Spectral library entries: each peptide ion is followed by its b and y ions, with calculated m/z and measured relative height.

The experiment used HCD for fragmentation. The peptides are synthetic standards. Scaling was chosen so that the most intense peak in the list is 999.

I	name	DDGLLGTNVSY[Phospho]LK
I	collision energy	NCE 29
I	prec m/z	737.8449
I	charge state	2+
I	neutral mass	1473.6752
147.113 = 40 <y1>
231.061 = 90 <b2>
260.197 = 50 <y2>
288.083 = 699 <b3>
401.167 = 400 <b4>
503.227 = 60 <y3>
514.251 = 80 <b5>
537.765 = 60 <y9(2+)>
571.272 = 20 <b6>
590.259 = 200 <y4>
689.327 = 80 <y5>
803.370 = 150 <y6>
885.431 = 20 <b9>
904.418 = 170 <y7>
961.439 = 999 <y8>
1074.523 = 599 <y9>
1187.607 = 20 <y10>
1244.629 = 20 <y11>

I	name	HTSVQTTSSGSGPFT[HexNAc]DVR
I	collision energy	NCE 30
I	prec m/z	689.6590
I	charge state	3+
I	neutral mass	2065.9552
175.119 = 90 <y1>
239.114 = 869 <b2>
274.187 = 999 <y2>
425.214 = 240 <b4>
553.273 = 330 <b5>
654.321 = 100 <b6>
693.341 = 110 <y4>
755.368 = 100 <b7>
914.932 = 330 <y16(2+)>
986.454 = 80 <b10>
994.484 = 290 <y7>
1312.602 = 200 <y11>

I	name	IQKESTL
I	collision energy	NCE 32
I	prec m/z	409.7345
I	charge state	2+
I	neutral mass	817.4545
132.102 = 450 <y1>
233.150 = 160 <y2>
242.150 = 220 <b2>
499.287 = 130 <b4>
577.319 = 999 <y5>
687.367 = 679 <b6>
705.378 = 559 <y6>

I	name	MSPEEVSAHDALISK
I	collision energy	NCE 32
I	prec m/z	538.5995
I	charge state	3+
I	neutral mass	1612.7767
147.113 = 200 <y1>
219.080 = 450 <b2>
234.145 = 525 <y2>
347.229 = 150 <y3>
392.222 = 200 <y7(2+)>
427.740 = 50 <y8(2+)>
460.313 = 75 <y4>
471.256 = 150 <y9(2+)>
520.790 = 250 <y10(2+)>
531.350 = 150 <y5>
585.312 = 350 <y11(2+)>
646.377 = 250 <y6>
649.833 = 450 <y12(2+)>
698.359 = 999 <y13(2+)>
741.875 = 325 <y14(2+)>
783.436 = 200 <y7>
854.473 = 100 <y8>
941.505 = 375 <y9>
1040.573 = 150 <y10>
1169.616 = 150 <y11>
1298.659 = 50 <y12>

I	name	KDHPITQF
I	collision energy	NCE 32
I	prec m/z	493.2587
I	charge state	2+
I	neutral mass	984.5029
166.086 = 659 <y1>
244.129 = 170 <b2>
294.145 = 150 <y2>
296.166 = 110 <b5(2+)>
346.690 = 160 <b6(2+)>
381.188 = 999 <b3>
395.193 = 180 <y3>
410.719 = 180 <b7(2+)>
478.241 = 80 <b4>
508.277 = 10 <y4>
591.325 = 609 <b5>
605.329 = 250 <y5>
692.373 = 360 <b6>
742.388 = 30 <y6>
820.431 = 270 <b7>
857.415 = 20 <y7>

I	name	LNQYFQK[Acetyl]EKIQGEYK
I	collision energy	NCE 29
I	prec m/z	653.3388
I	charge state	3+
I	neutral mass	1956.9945
147.113 = 150 <y1>
228.134 = 450 <b2>
310.176 = 480 <y2>
356.193 = 190 <b3>
433.243 = 50 <y7(2+)>
496.240 = 220 <y4>
497.764 = 40 <y8(2+)>
519.256 = 40 <b4>
582.817 = 220 <y9(2+)>
624.299 = 180 <y5>
646.846 = 270 <y10(2+)>
720.380 = 999 <y11(2+)>
737.383 = 170 <y6>
801.912 = 919 <y12(2+)>
865.478 = 120 <y7>
865.941 = 509 <y13(2+)>
906.452 = 90 <b14(2+)>
922.963 = 420 <y14(2+)>
994.520 = 150 <y8>
1164.626 = 140 <y9>
1292.684 = 60 <y10>
1439.753 = 50 <y11>

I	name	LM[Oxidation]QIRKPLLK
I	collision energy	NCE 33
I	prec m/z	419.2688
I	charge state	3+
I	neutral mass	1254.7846
147.113 = 999 <y1>
187.144 = 110 <y3(2+)>
260.197 = 400 <y2>
261.127 = 110 <b2>
373.281 = 30 <y3>
377.769 = 40 <y6(2+)>
389.185 = 70 <b3>
434.311 = 90 <y7(2+)>
442.263 = 130 <b7(2+)>
470.334 = 160 <y4>
498.340 = 370 <y8(2+)>
571.858 = 689 <y9(2+)>
598.429 = 40 <y5>
754.530 = 60 <y6>
786.465 = 60 <b6>
867.614 = 70 <y7>
883.518 = 150 <b7>
996.602 = 90 <b8>